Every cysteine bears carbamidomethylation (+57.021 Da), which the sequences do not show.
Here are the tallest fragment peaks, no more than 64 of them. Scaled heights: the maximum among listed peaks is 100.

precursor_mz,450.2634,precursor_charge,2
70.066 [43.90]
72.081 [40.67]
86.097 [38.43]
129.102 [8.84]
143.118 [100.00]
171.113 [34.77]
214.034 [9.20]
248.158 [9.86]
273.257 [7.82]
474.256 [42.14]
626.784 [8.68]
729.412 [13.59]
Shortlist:
- AVAALPETK (0.90)
PTMs: none
Elemental formula: C40H70N10O13
Backbone bonds with an ion: 3 of 8
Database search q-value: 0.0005
Neutral mass: 898.512 Da
Ion assignments:
70.066 [43.90] "immonium P"
72.081 [40.67] "immonium V"
86.097 [38.43] "immonium L/I"
129.102 [8.84] "y1-H2O"
143.118 [100.00] "a2"
171.113 [34.77] "b2"
214.034 [9.20] "unknown"
248.158 [9.86] "y2"
273.257 [7.82] "unknown"
474.256 [42.14] "y4"
626.784 [8.68] "unknown"
729.412 [13.59] "y7"

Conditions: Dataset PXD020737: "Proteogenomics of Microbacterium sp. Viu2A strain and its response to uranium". The sample was taken from Microbacterium sp. Sample conditions: strain: Viu2A. Proteins were digested with trypsin. The instrument used was Q Exactive HF.